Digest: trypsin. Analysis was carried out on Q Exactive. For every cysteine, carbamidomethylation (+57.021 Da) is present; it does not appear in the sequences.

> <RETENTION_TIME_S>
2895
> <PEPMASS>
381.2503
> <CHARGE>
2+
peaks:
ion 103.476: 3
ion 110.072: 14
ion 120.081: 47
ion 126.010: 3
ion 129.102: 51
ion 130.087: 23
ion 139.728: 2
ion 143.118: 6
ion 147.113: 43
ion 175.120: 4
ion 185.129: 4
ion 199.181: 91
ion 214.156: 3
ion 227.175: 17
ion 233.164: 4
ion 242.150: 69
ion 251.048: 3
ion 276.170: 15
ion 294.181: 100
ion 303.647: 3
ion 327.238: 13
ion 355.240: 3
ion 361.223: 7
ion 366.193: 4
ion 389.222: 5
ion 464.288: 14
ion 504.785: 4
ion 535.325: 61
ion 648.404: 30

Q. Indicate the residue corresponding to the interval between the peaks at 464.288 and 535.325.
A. The spacing comes out at 71.037. That corresponds to alanine (A), residue mass 71.037.

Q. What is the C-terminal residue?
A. Lysine [K].

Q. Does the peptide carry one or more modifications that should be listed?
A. No modifications to list.

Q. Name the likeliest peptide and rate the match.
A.
1) LLAGIFK - 0.98

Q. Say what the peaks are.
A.
120.081,immonium F
129.102,y1-18
130.087,y1-17
147.113,y1
185.129,internal-LA
199.181,a2
227.175,b2
242.150,internal-LAG
276.170,y2-18
294.181,y2
464.288,y4
535.325,y5
648.404,y6

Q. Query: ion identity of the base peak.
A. At m/z 294.181: y2, corresponding to the last 2 residues (FK), charge 1+.

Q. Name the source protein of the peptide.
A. Long-chain-fatty-acid--CoA ligase (TPE_2471, S5ZWY0, Treponema pedis), residues 284 to 290.

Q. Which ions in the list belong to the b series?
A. b2.

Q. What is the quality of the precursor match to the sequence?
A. The m/z calculates to 381.2496, so the error is +1.8 ppm.